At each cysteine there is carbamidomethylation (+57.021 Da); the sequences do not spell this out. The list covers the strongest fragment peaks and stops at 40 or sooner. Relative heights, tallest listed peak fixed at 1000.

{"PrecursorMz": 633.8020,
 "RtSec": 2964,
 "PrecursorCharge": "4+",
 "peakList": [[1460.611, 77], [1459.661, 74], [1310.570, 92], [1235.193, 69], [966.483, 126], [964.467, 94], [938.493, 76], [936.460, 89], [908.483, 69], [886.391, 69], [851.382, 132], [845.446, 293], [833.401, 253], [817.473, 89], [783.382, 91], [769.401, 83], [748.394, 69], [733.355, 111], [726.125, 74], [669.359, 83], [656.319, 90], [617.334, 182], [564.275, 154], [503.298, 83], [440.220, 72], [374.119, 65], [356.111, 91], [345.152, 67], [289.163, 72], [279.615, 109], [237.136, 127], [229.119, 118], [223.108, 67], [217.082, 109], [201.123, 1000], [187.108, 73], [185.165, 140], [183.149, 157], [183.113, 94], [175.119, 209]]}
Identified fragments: 175.119 is y1, 201.123 is a2, 229.119 is b2, 289.163 is y2, 356.111 is internal-EDE-H2O, 374.119 is internal-EDE, 564.275 is y5, 748.394 is y7, 845.446 is y8
Top candidate: DIEDEEDWIREKEPIASSTNR
P(correct): 0.90
Modifications: none
Error: +0.5 ppm
Matched intensity: 40%
Cleavages seen: 6 of 20
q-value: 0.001
From protein: Spectrin alpha chain (RRG08_019058, A0AAE1A5N0)
Location: 804-824
Observed mass: 2531.179 Da

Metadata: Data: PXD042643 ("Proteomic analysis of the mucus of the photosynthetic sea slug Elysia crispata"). This one is from Elysia crispata. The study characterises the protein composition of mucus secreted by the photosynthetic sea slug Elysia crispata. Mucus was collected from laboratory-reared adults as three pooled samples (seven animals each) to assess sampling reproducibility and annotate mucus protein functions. Mucus extracted in Tris/urea/SDS buffer, reduced, alkylated, acetone-precipitated; SDS-PAGE, in-gel trypsin digestion; nanoLC (EASY-Spray C18, 120 min gradient) on Q Exactive Orbitrap MS/MS. Protease: trypsin. Spectra were acquired by HCD fragmentation; the instrument was Q Exactive.